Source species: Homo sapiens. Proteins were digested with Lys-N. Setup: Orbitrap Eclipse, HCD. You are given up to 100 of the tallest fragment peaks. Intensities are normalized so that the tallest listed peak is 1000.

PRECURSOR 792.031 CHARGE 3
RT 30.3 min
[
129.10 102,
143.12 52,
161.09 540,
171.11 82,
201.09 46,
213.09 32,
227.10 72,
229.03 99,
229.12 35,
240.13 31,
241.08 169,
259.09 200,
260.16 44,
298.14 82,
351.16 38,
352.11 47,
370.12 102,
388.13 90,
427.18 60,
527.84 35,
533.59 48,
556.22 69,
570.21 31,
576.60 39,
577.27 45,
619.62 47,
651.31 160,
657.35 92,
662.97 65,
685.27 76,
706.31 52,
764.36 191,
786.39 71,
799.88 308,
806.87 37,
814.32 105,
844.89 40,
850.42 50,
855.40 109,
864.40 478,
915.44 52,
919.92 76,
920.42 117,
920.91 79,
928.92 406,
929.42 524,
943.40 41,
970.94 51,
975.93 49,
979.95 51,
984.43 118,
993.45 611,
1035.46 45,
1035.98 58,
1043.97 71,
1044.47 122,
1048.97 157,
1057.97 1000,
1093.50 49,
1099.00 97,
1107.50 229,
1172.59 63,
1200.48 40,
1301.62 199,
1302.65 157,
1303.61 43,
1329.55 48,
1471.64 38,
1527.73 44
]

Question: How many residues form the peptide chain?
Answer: It contains 21 residues.

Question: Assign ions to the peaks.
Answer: 129.10 [b2 2+] | 143.12 [int. VA-CO] | 161.09 [y2] | 171.11 [int. VA] | 201.09 [int. EA] | 227.10 [int. EP] | 229.12 [int. EV] | 241.08 [int. EE-H2O] | 259.09 [int. EE] | 260.16 [y3] | 298.14 [int. PEA] | 370.12 [int. EEE-H2O] | 388.13 [int. EEE] | 427.18 [int. EPEA] | 556.22 [int. PEAEE] | 651.31 [b11 2+] | 657.35 [b6] | 685.27 [int. PEAEEE] | 764.36 [b13 2+] | 786.39 [b7] | 799.88 [b14 2+] | 855.40 [b15-H2O 2+] | 864.40 [b15 2+] | 919.92 [b16-H2O 2+] | 920.42 [b16-NH3 2+] | 928.92 [b16 2+] | 929.42 [b16 2+ iso1] | 984.43 [b17-H2O 2+] | 993.45 [b17 2+] | 1048.97 [b18-H2O 2+] | 1057.97 [b18 2+] | 1099.00 [b19-NH3 2+] | 1107.50 [b19 2+] | 1172.59 [b10] | 1301.62 [b11] | 1527.73 [b13]

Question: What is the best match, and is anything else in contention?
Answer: KKEAAEEKEEEPEAEEEEVAA [almost certain]

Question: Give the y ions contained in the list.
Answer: y2 and y3.

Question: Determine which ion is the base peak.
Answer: m/z 1057.97 corresponds to b18 2+, i.e. the first 18 residues (KKEAAEEKEEEPEAEEEE), charge 2+.